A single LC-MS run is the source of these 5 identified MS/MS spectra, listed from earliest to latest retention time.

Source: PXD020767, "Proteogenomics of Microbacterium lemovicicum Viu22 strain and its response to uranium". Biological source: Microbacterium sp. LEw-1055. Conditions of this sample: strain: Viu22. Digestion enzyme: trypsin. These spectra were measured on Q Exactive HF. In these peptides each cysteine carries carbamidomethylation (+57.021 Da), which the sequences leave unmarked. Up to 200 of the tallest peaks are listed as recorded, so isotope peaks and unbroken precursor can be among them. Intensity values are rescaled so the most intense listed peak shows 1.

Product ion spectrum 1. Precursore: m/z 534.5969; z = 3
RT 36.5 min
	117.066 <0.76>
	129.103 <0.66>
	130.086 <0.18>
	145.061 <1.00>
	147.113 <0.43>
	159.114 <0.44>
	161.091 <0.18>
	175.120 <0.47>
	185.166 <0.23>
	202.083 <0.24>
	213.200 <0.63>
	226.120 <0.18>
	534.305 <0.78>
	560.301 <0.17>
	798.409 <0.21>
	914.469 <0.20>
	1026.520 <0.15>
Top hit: SGGSTSVDITHQGIDK
ID confidence: fairly high, 90%
Error: -0.3 ppm | Observed mass: 1600.769 Da | Residues the ladder does not order: S1-G2, S4-V7, D8-I9, T10-H11, Q12-D15
Interpreted peaks: y1 at 147.113; y5 at 560.301; y7 at 798.409; y9 at 1026.520; b2 at 145.061; b3 at 202.083; y1-H2O at 129.103; y1-NH3 at 130.086; a2 at 117.066

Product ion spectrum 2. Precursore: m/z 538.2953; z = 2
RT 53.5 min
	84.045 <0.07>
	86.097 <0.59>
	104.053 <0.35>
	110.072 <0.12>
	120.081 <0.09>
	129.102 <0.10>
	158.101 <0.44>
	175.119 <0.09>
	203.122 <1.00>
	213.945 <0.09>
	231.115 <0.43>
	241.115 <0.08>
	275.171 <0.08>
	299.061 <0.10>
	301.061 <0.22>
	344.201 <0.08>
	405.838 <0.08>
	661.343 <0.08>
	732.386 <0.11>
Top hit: MVLAGTDLQK
ID confidence: fairly high, 90%
Error: +1.6 ppm | Observed mass: 1074.576 Da | Residues the ladder does not order: M1-V2, G5-L8, Q9-K10
Interpreted peaks: y2 at 275.171; y6 at 661.343; y7 at 732.386; b2 at 231.115; b3 at 344.201; y1-H2O at 129.102; a2 at 203.122; Imm-Q-NH3 at 84.045; Imm-L/I at 86.097; Imm-M at 104.053

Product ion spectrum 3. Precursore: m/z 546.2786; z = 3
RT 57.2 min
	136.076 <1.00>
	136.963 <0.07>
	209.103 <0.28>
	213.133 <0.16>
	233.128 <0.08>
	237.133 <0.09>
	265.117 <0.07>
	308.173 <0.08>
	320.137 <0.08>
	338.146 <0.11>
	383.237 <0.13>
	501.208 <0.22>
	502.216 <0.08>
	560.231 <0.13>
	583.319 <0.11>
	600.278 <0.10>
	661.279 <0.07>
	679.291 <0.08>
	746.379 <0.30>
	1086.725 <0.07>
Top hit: TPYSETVIYEAHVK
ID confidence: fairly high, 90%
Error: -0.3 ppm | Observed mass: 1635.814 Da | Residues the ladder does not order: T1-T6, V7-I8, E10-A11, H12-K14
Interpreted peaks: y3 at 383.237; y5 at 583.319; y6 at 746.379; b6 at 679.291; b5-H2O at 560.231; b6-H2O at 661.279; AH internal at 209.103; HV internal at 237.133; AHV internal at 308.173; EAH-H2O internal at 320.137; EAH internal at 338.146; YEAH internal at 501.208; Imm-Y at 136.076; YEAH internal iso1 at 502.216

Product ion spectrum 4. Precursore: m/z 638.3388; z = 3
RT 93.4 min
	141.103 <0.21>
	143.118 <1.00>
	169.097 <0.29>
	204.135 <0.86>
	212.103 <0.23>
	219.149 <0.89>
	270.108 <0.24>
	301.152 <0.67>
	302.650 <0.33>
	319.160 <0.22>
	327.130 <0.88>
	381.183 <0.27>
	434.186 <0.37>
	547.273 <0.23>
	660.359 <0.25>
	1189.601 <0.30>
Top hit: GLPNDVKPGDFLLIDDGK
ID confidence: fairly high, 90%
Error: +0.2 ppm | Observed mass: 1911.995 Da | Residues the ladder does not order: G1-K7, P8-L12, G17-K18
Interpreted peaks: y2 at 204.135; y3 at 319.160; y4 at 434.186; y5 at 547.273; y6 at 660.359; y11 at 1189.601; y3-H2O at 301.152; a2 at 143.118; PN internal at 212.103; PGD internal at 270.108; PND internal at 327.130

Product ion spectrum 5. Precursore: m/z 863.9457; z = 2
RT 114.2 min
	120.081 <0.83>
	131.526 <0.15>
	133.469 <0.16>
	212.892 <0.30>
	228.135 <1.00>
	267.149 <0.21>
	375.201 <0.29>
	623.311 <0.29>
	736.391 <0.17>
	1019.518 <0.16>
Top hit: LNFFVSPADLPLHAEG
ID confidence: fairly high, 90%
Error: +2.4 ppm | Observed mass: 1725.877 Da | Residues the ladder does not order: L1-N2, F4-S6, P7-D9, P11-G16
Interpreted peaks: y6 at 623.311; y7 at 736.391; y10 at 1019.518; b2 at 228.135; b3 at 375.201; Imm-F at 120.081